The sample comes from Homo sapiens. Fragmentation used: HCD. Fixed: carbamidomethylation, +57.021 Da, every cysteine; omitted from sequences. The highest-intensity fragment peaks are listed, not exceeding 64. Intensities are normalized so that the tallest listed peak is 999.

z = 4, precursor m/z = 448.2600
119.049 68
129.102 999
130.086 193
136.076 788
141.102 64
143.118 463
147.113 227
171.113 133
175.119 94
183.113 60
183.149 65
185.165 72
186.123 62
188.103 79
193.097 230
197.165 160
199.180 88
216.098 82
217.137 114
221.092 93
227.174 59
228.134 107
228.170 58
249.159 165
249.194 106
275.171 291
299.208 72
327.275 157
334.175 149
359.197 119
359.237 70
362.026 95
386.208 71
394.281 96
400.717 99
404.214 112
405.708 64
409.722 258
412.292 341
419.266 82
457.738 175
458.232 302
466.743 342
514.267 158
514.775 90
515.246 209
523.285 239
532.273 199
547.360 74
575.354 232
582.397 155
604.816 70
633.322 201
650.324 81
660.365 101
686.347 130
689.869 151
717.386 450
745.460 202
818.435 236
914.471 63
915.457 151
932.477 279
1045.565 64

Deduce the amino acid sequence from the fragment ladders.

For precursor m/z 448.2600 and charge 4+: neutral mass 1789.011 Da.

y ladder, starting at 19.018 for water plus a proton, read from the C-terminus:
y1 147.113: +128.095 = K
y? 275.171: +128.058 = possibly Q, or A + G (order not shown)
y? 404.214: +129.043 = E
y? 532.273: +128.059 = Q
y? 660.365: +128.092 = K
y? 717.386: +57.021 = G
y? 818.435: +101.049 = T
y? 932.477: +114.042 = N
y? 1045.565: +113.088 = L/I
What is left from the last y ion to MH+: 744.45 = an unassigned stretch

b ions, from the N-terminus, starting at a proton (1.007):
b? 171.113: +170.106 = possibly A + V, or G + L/I (order not shown)
b? 299.208: +128.095 = K
b? 412.292: +113.084 = L/I
b? 582.397: +170.105 = possibly A + V, or G + L/I (order not shown)
b? 745.460: +163.063 = Y

That gives {170.106}KL{170.105}YLNTGKQE{128.058}K; these steps do not settle the rest. L stands for leucine or isoleucine, which have the same mass.

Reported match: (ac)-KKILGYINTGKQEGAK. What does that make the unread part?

- (ac)-K: calculated 170.106, observed 170.106
- LG: calculated 170.106, observed 170.105
- GA: calculated 128.059, observed 128.058
Calculated mass 1789.010 Da; observed 1789.011 Da.

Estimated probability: 99%
Peaks accounted for: y1-H2O+ at 129.102, y1-NH3+ at 130.086, imm Y at 136.076, b2-H2O++ at 141.102, a1+ at 143.118, y1+ at 147.113, b1+ at 171.113, int. GK at 186.123, int. NT-CO at 188.103, int. GY-CO at 193.097, int. IL-CO at 199.180, int. NT at 216.098, int. GY at 221.092, int. IL at 227.174, int. IN at 228.134, b6+++ at 249.159, y3+ at 275.171, b2+ at 299.208, int. LGY at 334.175, y7++ at 359.197, b3-H2O+ at 394.281, y8-H2O++ at 400.717, y4+ at 404.214, y8++ at 409.722, b3+ at 412.292, y9-H2O++ at 457.738, y9-NH3++ at 458.232, y9++ at 466.743, y5-H2O+ at 514.267, y10-NH3++ at 514.775, y5-NH3+ at 515.246, y10++ at 523.285, y5+ at 532.273, b5+ at 582.397, y11++ at 604.816, y12++ at 633.322, y6+ at 660.365, y13++ at 689.869, y7+ at 717.386, b6+ at 745.460, y8+ at 818.435, y9-H2O+ at 914.471, y9-NH3+ at 915.457, y9+ at 932.477, y10+ at 1045.565